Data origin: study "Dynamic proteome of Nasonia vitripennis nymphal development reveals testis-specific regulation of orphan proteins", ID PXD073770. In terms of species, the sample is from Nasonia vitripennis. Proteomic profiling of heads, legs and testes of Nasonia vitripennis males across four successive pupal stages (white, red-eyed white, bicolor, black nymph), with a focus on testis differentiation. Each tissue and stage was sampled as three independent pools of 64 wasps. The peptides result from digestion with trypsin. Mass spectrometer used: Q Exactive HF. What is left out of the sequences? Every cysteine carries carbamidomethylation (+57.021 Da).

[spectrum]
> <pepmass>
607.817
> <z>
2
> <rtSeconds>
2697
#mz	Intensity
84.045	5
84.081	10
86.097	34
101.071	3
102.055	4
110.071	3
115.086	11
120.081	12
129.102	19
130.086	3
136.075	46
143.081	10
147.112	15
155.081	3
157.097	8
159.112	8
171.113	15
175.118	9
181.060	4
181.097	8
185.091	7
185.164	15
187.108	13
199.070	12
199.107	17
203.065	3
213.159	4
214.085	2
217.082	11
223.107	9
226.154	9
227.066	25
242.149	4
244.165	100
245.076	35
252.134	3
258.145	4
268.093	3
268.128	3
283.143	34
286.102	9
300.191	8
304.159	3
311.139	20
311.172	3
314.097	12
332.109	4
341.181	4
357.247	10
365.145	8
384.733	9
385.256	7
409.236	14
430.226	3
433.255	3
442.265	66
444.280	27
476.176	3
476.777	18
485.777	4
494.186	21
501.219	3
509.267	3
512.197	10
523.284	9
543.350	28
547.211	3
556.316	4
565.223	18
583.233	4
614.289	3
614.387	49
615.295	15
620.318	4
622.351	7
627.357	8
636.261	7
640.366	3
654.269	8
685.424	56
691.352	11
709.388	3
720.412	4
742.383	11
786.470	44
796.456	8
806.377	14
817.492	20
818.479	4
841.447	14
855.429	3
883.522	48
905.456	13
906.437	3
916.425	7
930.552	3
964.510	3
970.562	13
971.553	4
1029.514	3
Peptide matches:
* EDSPTAAVSLPK [0.99]
PTMs: none; Explained intensity: 63%; Cleavages seen: 10 of 11; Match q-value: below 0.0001; Taxon: Nasonia vitripennis
Ion assignments: immonium E-H2O (84.045), immonium K-NH3 (84.081), immonium L/I (86.097), a1 (102.055), int(AA-CO) (115.086), y1-H2O (129.102), y1-NH3 (130.086), int(AA) (143.081), y1 (147.112), int(SP-CO) (157.097), int(VS-CO) (159.112), int(AV) (171.113), int(PT-H2O) (181.097), int(SP) (185.091), int(VS) (187.108), int(PT) (199.107), int(DS) (203.065), a2 (217.082), y2-H2O (226.154), b2-H2O (227.066), int(AAV) (242.149), y2 (244.165), b2 (245.076), int(AVS) (258.145), int(VSL) (300.191), b3-H2O (314.097), b3 (332.109), int(PTAA) (341.181), y3 (357.247), y8-H2O 2+ (384.733), y9-H2O 2+ (433.255), y9 2+ (442.265), y4 (444.280), y10-H2O 2+ (476.777), y10 2+ (485.777), b5-H2O (512.197), y5 (543.350), b6-H2O (583.233), y6 (614.387), b7-H2O (654.269), y7 (685.424), y8 (786.470), y9 (883.522), y10 (970.562)